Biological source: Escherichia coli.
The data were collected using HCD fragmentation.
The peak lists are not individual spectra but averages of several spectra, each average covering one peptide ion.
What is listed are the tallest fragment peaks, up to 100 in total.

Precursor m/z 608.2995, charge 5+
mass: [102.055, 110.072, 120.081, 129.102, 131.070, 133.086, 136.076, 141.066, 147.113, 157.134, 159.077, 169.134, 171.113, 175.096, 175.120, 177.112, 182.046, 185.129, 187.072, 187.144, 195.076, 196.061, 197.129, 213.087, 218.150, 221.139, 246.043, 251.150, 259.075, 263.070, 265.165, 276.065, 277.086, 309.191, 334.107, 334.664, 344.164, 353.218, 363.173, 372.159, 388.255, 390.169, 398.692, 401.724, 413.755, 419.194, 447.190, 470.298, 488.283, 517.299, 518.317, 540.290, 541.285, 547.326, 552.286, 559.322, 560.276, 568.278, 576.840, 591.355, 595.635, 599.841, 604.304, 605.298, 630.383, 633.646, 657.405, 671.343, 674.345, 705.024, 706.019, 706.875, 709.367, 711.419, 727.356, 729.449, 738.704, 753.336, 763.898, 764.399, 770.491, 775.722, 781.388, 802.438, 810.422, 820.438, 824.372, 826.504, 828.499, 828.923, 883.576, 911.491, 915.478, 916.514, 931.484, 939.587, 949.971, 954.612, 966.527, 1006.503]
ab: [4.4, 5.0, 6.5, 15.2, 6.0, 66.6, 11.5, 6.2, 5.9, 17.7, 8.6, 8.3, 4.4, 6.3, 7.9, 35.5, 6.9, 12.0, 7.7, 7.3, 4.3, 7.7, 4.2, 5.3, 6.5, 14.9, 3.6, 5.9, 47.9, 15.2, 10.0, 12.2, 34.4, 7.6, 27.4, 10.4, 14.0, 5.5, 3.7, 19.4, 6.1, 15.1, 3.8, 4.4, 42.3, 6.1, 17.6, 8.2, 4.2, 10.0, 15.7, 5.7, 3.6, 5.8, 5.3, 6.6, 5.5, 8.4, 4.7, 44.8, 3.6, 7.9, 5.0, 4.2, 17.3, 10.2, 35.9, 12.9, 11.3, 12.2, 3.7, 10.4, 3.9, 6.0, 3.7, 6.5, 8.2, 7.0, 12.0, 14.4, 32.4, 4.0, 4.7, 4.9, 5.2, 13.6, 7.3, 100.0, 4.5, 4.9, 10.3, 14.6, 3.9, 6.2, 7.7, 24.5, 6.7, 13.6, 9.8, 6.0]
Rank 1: GELHC[+57.0215]VGATTLDEYRQYIEKDAALER
Probability: 0.90
Mods: carbamidomethylation on C5
Elemental formula: C130H205N37O45S
Theoretical neutral mass: 3036.4611 Da
Bond coverage: 15 of 25
Protein match: Chaperone protein ClpB (clpB, P63284)
Order not shown by the fragments: G1-E2, L3-V6, D12-E13, Y14-R15, Q16-I18, A23-E25
Peak identities:
102.055 → Imm-E
110.072 → Imm-H
136.076 → Imm-Y
159.077 → a2
175.120 → y1
187.072 → b2
401.724 → y7²⁺
488.283 → y4
552.286 → y13³⁺
559.322 → y5
568.278 → b15³⁺
633.646 → y15³⁺
671.343 → y16³⁺
674.345 → y6
705.024 → y17³⁺
738.704 → y18³⁺
753.336 → b7
781.388 → y20³⁺
802.438 → y7
824.372 → b8
931.484 → y8
949.971 → y15²⁺
1006.503 → y16²⁺